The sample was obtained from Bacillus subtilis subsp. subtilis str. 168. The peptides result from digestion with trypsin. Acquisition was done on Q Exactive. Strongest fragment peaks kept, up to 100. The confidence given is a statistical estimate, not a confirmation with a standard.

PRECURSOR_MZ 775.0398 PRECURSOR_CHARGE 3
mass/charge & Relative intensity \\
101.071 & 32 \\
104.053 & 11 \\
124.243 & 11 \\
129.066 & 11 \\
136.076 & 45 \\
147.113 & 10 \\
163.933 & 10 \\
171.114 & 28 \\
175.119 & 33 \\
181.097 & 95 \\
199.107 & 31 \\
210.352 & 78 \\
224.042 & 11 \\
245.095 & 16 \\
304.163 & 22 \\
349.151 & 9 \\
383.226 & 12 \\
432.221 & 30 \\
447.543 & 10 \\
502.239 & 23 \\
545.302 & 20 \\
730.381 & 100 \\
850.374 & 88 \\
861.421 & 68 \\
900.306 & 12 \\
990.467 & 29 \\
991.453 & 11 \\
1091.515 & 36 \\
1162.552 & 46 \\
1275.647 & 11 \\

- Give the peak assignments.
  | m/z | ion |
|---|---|
| 175.119 | y1 |
| 304.163 | y2 |
| 432.221 | y3 |
| 545.302 | y4 |
| 730.381 | y6 |
| 861.421 | y7 |
| 990.467 | y8 |
| 1091.515 | y9 |
| 1162.552 | y10 |
| 1275.647 | y11 |
| 245.095 | b2 |
| 502.239 | b5 |
| 850.374 | b8 |
| 181.097 | b2-CH4SO |
| 171.114 | int AV |
| 199.107 | int PT |
| 349.151 | int GYQ |
| 383.226 | int PTLA |
| 101.071 | imm. Q |
| 104.053 | imm. M |
| 136.076 | imm. Y |

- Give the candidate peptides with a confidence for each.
  M(+15.99)PSAVGYQPTLATEMGQLQER (0.99)

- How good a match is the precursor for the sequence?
  Theoretical m/z = 775.0401, thus error = -0.4 ppm.

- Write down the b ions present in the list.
  b2, b5 and b8.